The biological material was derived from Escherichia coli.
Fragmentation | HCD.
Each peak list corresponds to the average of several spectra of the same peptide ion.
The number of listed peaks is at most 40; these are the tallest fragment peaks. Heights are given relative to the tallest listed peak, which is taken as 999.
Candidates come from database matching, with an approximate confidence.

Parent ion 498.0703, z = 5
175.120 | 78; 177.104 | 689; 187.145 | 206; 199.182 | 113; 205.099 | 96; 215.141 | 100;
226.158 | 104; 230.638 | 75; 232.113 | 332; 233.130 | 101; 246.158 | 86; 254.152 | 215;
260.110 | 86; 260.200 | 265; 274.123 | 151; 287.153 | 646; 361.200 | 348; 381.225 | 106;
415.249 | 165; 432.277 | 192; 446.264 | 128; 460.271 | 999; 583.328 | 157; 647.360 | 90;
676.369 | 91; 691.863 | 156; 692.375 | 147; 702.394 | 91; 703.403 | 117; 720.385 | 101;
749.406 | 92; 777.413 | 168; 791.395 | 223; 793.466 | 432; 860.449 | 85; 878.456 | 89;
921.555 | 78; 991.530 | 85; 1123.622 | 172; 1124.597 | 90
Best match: [Carbamidomethyl]-FRVPYGTLLC[Carbamidomethyl]VSDKPLHGEIK (near certain, 99%)
PTMs: carbamidomethylation on the N-terminus and carbamidomethylation on C10; Chemical formula: C113H180N30O31S; Explained intensity: 74%; Cleavages seen: 14 of 20; Protein match: AMP nucleosidase (amn, P0AE12); Position in protein: 416-436; Protein's organism: Escherichia coli
Ions assigned: y2 (260.200) | y4 (446.264) | y5 (583.328) | y7 (793.466) | y8 (921.555) | y10 (1123.622) | y12++ (691.863) | y18+++ (676.369) | b1 (205.099) | b2 (361.200) | b3 (460.271) | b3++ (230.638) | b5 (720.385) | b6 (777.413) | b7 (878.456) | b8 (991.530) | b7-H2O (860.449) | a1 (177.104) | a3 (432.277) | a6 (749.406) | int. TL-CO (187.145) | int. TL (215.141) | int. KP (226.158) | int. C[Carbamidomethyl]V-CO (232.113) | int. C[Carbamidomethyl]V (260.110) | int. LC[Carbamidomethyl] (274.123) | int. PLHGEI (647.360) | y12++ isotope (692.375)